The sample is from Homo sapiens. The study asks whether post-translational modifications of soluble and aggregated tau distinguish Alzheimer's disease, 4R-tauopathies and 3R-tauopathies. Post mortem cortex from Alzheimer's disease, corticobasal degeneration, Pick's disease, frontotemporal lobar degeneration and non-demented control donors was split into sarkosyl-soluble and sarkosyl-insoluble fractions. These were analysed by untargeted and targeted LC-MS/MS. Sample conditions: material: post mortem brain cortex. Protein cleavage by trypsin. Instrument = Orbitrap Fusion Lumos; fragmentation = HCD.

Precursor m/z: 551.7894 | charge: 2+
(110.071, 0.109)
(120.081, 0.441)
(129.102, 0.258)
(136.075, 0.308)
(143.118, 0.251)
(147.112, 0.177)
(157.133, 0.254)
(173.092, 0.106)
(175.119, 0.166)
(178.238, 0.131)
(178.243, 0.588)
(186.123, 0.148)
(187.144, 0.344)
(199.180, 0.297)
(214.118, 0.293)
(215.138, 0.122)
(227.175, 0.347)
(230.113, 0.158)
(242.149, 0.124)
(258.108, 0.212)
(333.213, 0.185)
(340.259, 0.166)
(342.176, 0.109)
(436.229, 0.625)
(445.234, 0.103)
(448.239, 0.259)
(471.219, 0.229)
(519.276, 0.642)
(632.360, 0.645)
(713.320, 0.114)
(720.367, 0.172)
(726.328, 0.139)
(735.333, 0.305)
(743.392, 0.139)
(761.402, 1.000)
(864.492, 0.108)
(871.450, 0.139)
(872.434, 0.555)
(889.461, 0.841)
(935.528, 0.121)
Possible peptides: {"(+43.01)-GIQEIADSVK": "leaning, 80%", "something else": "doubtful, 20%"}
Ion assignments:
* 129.10 = y1-H2O
* 147.11 = y1
* 186.12 = a2
* 214.12 = b2
* 230.11 = int(QE-CO)
* 242.15 = int(IQ)
* 258.11 = int(QE)
* 333.21 = y3
* 342.18 = b3
* 436.23 = y8-H2O^2+
* 445.23 = y8^2+
* 448.24 = y4
* 471.22 = b4
* 519.28 = y5
* 632.36 = y6
* 743.39 = y7-H2O
* 761.40 = y7
* 871.45 = y8-H2O
* 872.43 = y8-NH3
* 889.46 = y8